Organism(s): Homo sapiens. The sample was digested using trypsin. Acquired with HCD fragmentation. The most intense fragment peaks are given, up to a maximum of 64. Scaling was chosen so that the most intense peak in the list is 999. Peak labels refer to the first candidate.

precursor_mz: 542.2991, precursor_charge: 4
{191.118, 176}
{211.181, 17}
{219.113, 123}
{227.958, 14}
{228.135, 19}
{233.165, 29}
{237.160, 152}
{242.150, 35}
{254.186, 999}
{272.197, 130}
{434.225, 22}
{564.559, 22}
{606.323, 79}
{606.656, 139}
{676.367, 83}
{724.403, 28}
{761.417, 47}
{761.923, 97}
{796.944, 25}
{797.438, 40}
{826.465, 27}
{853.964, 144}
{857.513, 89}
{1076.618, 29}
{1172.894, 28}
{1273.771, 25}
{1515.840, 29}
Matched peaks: 434.225 (y4), 826.465 (y7 +RVH), 676.367 (y11 2+), 761.417 (y13 2+ +GL), 796.944 (y14 2+ +A), 853.964 (y15 2+ +N), 219.113 (b2 +AF), 724.403 (y12-NH3 2+), 797.438 (b8-H2O), 191.118 (a2), 242.150 (internal AGL)
Sequence: AFIQNAGLFQHLRVHTGEK - 0.90
Modified residues: none
Elemental formula: C98H152N30O26
Theoretical neutral mass: 2165.1494 Da
Share of listed intensity explained: 28%
Cleavages seen: 7 of 18
From protein: Zinc finger and SCAN domain-containing protein 31 (ZSCAN31, Q96LW9)
Organism: Homo sapiens
Stretches of unproven order: A1-F2, I3-Q4, G7-L8, F9-L12, R13-H15, T16-K19